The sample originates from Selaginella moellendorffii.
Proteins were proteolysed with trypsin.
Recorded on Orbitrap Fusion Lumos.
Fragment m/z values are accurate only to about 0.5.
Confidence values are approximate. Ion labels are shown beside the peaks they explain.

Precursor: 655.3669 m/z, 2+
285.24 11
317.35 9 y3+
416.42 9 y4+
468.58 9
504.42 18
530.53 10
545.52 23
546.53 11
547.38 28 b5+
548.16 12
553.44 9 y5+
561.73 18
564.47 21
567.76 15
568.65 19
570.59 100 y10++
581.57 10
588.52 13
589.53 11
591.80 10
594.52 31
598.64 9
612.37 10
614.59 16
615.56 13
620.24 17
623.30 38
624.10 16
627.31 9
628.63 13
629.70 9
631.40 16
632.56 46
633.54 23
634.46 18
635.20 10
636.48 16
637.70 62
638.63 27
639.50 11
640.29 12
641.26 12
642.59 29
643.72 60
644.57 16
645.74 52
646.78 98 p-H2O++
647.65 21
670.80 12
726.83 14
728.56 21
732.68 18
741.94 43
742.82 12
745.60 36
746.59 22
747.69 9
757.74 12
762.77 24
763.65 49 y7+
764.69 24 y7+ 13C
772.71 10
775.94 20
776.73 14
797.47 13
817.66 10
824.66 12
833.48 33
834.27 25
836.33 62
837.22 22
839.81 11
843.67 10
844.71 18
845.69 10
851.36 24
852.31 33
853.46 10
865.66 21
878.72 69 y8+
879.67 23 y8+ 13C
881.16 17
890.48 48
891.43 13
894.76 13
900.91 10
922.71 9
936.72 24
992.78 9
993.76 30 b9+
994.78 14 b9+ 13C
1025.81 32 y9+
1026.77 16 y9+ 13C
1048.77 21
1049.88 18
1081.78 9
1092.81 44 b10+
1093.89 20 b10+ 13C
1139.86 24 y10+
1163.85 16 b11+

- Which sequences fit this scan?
  GINFDLPHVVAK
How sure: near certain, 99%

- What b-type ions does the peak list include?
  b5, b9, b10 and b11.

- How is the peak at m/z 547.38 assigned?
  m/z 547.38 is labelled b5+, which refers to the first 5 residues (GINFD), charge 1+.

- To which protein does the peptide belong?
  Caffeic acid O-methyltransferase (COMT1-2, D8QX33), residues 217 to 228 (shared; other genes: 1).

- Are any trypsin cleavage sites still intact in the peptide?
  There are none.